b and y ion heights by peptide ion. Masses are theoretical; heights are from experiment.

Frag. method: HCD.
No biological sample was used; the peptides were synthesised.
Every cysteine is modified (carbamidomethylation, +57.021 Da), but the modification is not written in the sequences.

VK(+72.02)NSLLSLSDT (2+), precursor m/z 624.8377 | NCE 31
(120.066;999) <y(1)>
(235.092;831) <y(2)>
(300.192;793) <b(2)>
(307.679;131) <b(5)++>
(322.124;359) <y(3)>
(364.221;105) <b(6)++>
(407.737;261) <b(7)++>
(414.235;473) <b(3)>
(435.209;70) <y(4)>
(464.279;72) <b(8)++>
(501.267;341) <b(4)>
(507.795;28) <b(9)++>
(522.241;113) <y(5)>
(614.351;652) <b(5)>
(635.325;52) <y(6)>
(727.435;348) <b(6)>
(748.409;21) <y(7)>
(814.467;282) <b(7)>
(927.551;48) <b(8)>
(1014.583;8) <b(9)>
(1129.610;2) <b(10)>

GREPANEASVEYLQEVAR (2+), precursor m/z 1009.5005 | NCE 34
(175.119;999) <y(1)>
(214.130;245) <b(2)>
(246.156;88) <y(2)>
(343.172;458) <b(3)>
(345.224;277) <y(3)>
(474.267;84) <y(4)>
(511.262;59) <b(5)>
(570.768;66) <b(11)++>
(602.326;128) <y(5)>
(625.305;60) <b(6)>
(652.299;65) <b(12)++>
(708.841;43) <b(13)++>
(715.410;66) <y(6)>
(754.348;189) <b(7)>
(825.385;124) <b(8)>
(837.392;80) <b(15)++>
(838.418;120) <y(15)++>
(878.473;374) <y(7)>
(912.417;91) <b(9)>
(1007.516;254) <y(8)>
(1011.485;93) <b(10)>
(1106.584;205) <y(9)>
(1140.528;447) <b(11)>
(1193.616;458) <y(10)>
(1264.653;613) <y(11)>
(1303.591;182) <b(12)>
(1393.696;217) <y(12)>
(1416.675;187) <b(13)>
(1507.739;147) <y(13)>
(1544.734;63) <b(14)>
(1578.776;108) <y(14)>
(1673.777;142) <b(15)>
(1675.829;585) <y(15)>
(1804.871;150) <y(16)>
(1843.882;100) <b(17)>

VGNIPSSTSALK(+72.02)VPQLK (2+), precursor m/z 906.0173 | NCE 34
(147.113;258) <y(1)>
(157.097;209) <b(2)>
(260.197;95) <y(2)>
(271.140;999) <b(3)>
(384.224;92) <b(4)>
(481.277;68) <b(5)>
(485.308;763) <y(4)>
(584.377;152) <y(5)>
(784.493;86) <y(6)>
(897.577;115) <y(7)>
(968.614;92) <y(8)>
(1055.646;75) <y(9)>
(1330.758;70) <y(12)>
(1427.810;509) <y(13)>

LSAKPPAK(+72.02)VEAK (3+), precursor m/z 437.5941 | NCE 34
(147.113;170) <y(1)>
(201.123;73) <b(2)>
(218.150;181) <y(2)>
(249.158;11) <b(5)++>
(272.160;53) <b(3)>
(347.193;29) <y(3)>
(407.737;121) <y(7)++>
(446.261;63) <y(4)>
(456.263;471) <y(8)++>
(520.311;39) <y(9)++>
(599.346;30) <y(11)++>
(646.377;58) <y(5)>
(814.467;315) <y(7)>
(865.514;20) <b(8)>
(911.520;999) <y(8)>

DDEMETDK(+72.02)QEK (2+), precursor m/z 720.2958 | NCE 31
(147.113;635) <y(1)>
(231.061;969) <b(2)>
(276.155;293) <y(2)>
(360.104;999) <b(3)>
(404.214;229) <y(3)>
(491.144;159) <b(4)>
(540.747;36) <y(8)++>
(604.330;428) <y(4)>
(605.269;15) <y(9)++>
(620.187;45) <b(5)>
(719.357;439) <y(5)>
(820.405;625) <y(6)>
(949.447;605) <y(7)>
(1036.378;21) <b(8)>
(1080.488;189) <y(8)>

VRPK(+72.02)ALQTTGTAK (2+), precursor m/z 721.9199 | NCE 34
(147.113;999) <y(1)>
(218.150;964) <y(2)>
(256.177;613) <b(2)>
(319.198;360) <y(3)>
(369.237;118) <b(6)++>
(376.219;529) <y(4)>
(433.266;268) <b(7)++>
(477.267;419) <y(5)>
(483.790;255) <b(8)++>
(534.314;60) <b(9)++>
(553.346;181) <b(4)>
(562.825;50) <b(10)++>
(578.314;276) <y(6)>
(594.335;473) <y(11)++>
(613.349;103) <b(11)++>
(624.383;315) <b(5)>
(648.867;42) <b(12)++>
(672.386;61) <y(12)++>
(706.373;123) <y(7)>
(737.467;702) <b(6)>
(819.457;86) <y(8)>
(865.525;946) <b(7)>
(890.494;130) <y(9)>
(966.573;524) <b(8)>
(1067.621;453) <b(9)>
(1090.610;58) <y(10)>
(1124.642;648) <b(10)>
(1187.663;822) <y(11)>
(1225.690;676) <b(11)>
(1296.727;782) <b(12)>

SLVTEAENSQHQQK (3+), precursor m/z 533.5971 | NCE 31
(138.089;4) <y(2)++>
(147.113;202) <y(1)>
(201.123;999) <b(2)>
(270.648;4) <y(4)++>
(275.171;76) <y(2)>
(300.192;69) <b(3)>
(378.193;19) <y(6)++>
(403.230;67) <y(3)>
(435.215;50) <y(7)++>
(499.736;64) <y(8)++>
(535.255;325) <y(9)++>
(540.289;101) <y(4)>
(599.776;236) <y(10)++>
(650.300;594) <y(11)++>
(668.347;43) <y(5)>
(699.834;424) <y(12)++>
(726.839;2) <b(13)++>
(755.379;105) <y(6)>
(756.376;78) <y(13)++>
(869.422;156) <y(7)>
(931.437;1) <b(9)>
(998.465;109) <y(8)>
(1069.502;142) <y(9)>
(1198.545;34) <y(10)>
(1299.592;2) <y(11)>

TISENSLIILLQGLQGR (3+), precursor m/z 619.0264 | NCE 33
(175.119;426) <y(1)>
(215.139;291) <b(2)>
(232.140;199) <y(2)>
(302.171;62) <b(3)>
(360.199;165) <y(3)>
(473.283;161) <y(4)>
(530.305;999) <y(5)>
(658.363;978) <y(6)>
(745.373;104) <b(7)>
(771.447;778) <y(7)>
(858.457;120) <b(8)>
(884.531;524) <y(8)>
(971.541;84) <b(9)>
(997.615;315) <y(9)>
(1110.699;127) <y(10)>

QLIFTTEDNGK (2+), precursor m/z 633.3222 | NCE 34
(147.113;763) <y(1)>
(204.134;149) <y(2)>
(242.150;594) <b(2)>
(318.177;375) <y(3)>
(355.234;253) <b(3)>
(433.204;266) <y(4)>
(562.247;306) <y(5)>
(663.294;513) <y(6)>
(764.342;730) <y(7)>
(833.440;343) <b(7)>
(911.411;999) <y(8)>
(1024.495;619) <y(9)>

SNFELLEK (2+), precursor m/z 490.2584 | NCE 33
(147.113;533) <y(1)>
(202.082;987) <b(2)>
(276.155;661) <y(2)>
(349.151;60) <b(3)>
(389.239;618) <y(3)>
(502.324;852) <y(4)>
(631.366;524) <y(5)>
(778.435;999) <y(6)>
(892.477;54) <y(7)>

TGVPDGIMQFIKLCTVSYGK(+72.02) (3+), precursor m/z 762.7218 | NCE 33
(110.071;39) <y(1)++>
(159.076;91) <b(2)>
(219.134;66) <y(1)>
(258.145;251) <b(3)>
(276.155;184) <y(2)>
(355.198;64) <b(4)>
(470.225;62) <b(5)>
(500.244;205) <y(8)++>
(526.251;725) <y(4)>
(527.246;332) <b(6)>
(625.319;103) <y(5)>
(644.342;108) <b(12)++>
(726.367;999) <y(6)>